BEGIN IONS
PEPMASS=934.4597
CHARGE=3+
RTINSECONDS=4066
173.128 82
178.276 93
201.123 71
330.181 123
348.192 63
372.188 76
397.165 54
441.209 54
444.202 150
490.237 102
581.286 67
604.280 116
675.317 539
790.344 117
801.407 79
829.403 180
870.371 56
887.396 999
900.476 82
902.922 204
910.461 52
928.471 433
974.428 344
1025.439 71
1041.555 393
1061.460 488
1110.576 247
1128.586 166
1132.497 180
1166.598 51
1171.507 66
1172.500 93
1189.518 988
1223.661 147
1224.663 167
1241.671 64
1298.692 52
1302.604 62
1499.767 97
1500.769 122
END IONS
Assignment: ISFLAC[Carbamidomethyl]HVISIGSNIGASSPDANSNNR - 0.99
Modifications: carbamidomethylation on C6 | Theoretical neutral mass: 2800.3562 Da | Error: +0.4 ppm | Bond coverage: 18 of 26 | Source protein: DNA replication licensing factor MCM6 (MCM6, P53091) | Residues: 452-478 | Protein's organism: Saccharomyces cerevisiae | Precursor neutral mass: 2800.357 Da | Order not shown by the fragments: I1-S2, L4-H7, S13-N14, S24-R27
Peak identities:
490.237: y4+
604.280: y5+
675.317: y6+
790.344: y7+
887.396: y8+
444.202: y8++
974.428: y9+
1061.460: y10+
1132.497: y11+
1189.518: y12+
1302.604: y13+
201.123: b2+
348.192: b3+
829.403: b7+
928.471: b8+
1041.555: b9+
1128.586: b10+
1241.671: b11+
1298.692: b12+
1499.767: b14+
870.371: y8-NH3+
1171.507: y12-H2O+
1172.500: y12-NH3+
330.181: b3-H2O+
910.461: b8-H2O+
1110.576: b10-H2O+
1223.661: b11-H2O+
173.128: a2+
801.407: a7+
900.476: a8+
372.188: int. IGSN
397.165: int. C[Carbamidomethyl]HV
1224.663: b11-H2O+ M+1
1500.769: b14+ M+1

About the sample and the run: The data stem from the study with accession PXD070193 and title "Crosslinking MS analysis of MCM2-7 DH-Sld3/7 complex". The biological source of the sample is Saccharomyces cerevisiae. Experimental condition: run type: fraction series; material: purified MCM2-7 double hexamer-Sld3/Sld7 protein complex; treatment: BS3 crosslinking; dose: 5 mM BS3; extract: tryptic peptides, size exclusion enriched crosslinked peptides; fraction: SEC fraction 10. Enzyme: trypsin. The mass spectrometer was Orbitrap Fusion Lumos.